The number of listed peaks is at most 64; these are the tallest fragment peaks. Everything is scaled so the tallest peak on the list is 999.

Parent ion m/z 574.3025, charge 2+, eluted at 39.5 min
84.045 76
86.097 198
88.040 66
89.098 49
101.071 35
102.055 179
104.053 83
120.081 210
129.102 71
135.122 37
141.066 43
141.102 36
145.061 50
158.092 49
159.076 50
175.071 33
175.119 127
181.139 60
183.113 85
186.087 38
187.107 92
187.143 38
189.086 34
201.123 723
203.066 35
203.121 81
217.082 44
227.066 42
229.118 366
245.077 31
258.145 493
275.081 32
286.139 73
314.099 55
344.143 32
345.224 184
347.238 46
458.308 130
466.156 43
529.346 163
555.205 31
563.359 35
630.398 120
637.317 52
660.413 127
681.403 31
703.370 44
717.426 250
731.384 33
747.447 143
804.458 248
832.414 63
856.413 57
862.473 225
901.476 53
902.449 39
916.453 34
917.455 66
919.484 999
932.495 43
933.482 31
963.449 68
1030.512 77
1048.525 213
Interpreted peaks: 919.484 [y9]; 201.123 [a2]; 229.118 [b2]; 717.426 [y7]; 804.458 [y8]; 1048.525 [y10]; 86.097 [immonium L/I]; 345.224 [y3]; 102.055 [immonium E]; 529.346 [y5]; 458.308 [y4]; 175.119 [y1]; 630.398 [y6]; 1030.512 [y10-18]; 84.045 [immonium E-18]; 901.476 [y9-18]; 158.092 [y1-17]; 217.082 [int EN[Deamidated]-28]; 227.066 [int EN[Deamidated]-18]; 902.449 [y9-17]; 203.066 [int N[Deamidated]S]; 189.086 [int ST]; 175.071 [int SS]; 344.143 [b3]; 245.077 [int EN[Deamidated]]
ID: VEN[Deamidated]SSTAIGIR (high)
Modifications: deamidation on N3
Molecular formula: C47H82N14O19
Calculated monoisotopic mass: 1146.5881 Da
Error: +2.1 ppm
Intensity explained: 60%
Species: Homo sapiens
Neutral mass: 1146.590 Da
Residues the ladder does not order: G9-I10

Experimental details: Species of origin: Homo sapiens. Sample details: strain: HCA2-hTert; material: primary fibroblasts; genotype: ATG7 knockout; treatment: heavy SILAC labeling (13C6 Arg, 13C6 Lys); time: 6 days of labeling; medium: SILAC MEM with 15% dialyzed FBS; setting: confluent quiescent culture. Fragmentation type: HCD.